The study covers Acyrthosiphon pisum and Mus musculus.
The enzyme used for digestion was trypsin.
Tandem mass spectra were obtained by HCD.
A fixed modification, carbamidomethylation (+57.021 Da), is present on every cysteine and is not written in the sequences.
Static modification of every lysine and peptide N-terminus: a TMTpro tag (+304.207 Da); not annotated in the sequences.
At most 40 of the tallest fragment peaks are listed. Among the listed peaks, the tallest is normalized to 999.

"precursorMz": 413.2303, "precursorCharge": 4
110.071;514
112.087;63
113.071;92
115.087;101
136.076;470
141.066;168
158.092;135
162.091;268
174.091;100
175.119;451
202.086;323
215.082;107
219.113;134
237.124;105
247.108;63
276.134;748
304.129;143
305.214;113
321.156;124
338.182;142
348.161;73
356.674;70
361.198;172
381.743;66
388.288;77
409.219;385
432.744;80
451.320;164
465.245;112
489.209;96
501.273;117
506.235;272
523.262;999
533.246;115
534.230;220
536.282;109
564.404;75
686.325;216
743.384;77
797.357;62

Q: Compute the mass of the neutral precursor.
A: 1648.892 Da. Working: subtract the proton mass 1.00728 from the m/z, then multiply by 4.

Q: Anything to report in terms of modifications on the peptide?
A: No.

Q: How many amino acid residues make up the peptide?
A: Peptide length = 11 residues.

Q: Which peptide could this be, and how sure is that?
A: CALHNQPPRPR - 98%

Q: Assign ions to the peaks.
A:
H immonium: 110.071
R-NH3 immonium: 112.087
y1-NH3: 158.092
y1: 175.119
intact tag: 305.214
y7(2+): 432.744
b1: 465.245
y8(2+): 501.273
b2: 536.282

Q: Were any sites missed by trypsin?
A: Count: 0.

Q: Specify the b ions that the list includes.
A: b1 and b2.

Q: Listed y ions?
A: y1, y7 and y8.

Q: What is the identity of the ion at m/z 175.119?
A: For m/z 175.119, the assignment is y1: the last residue (R), charge 1+.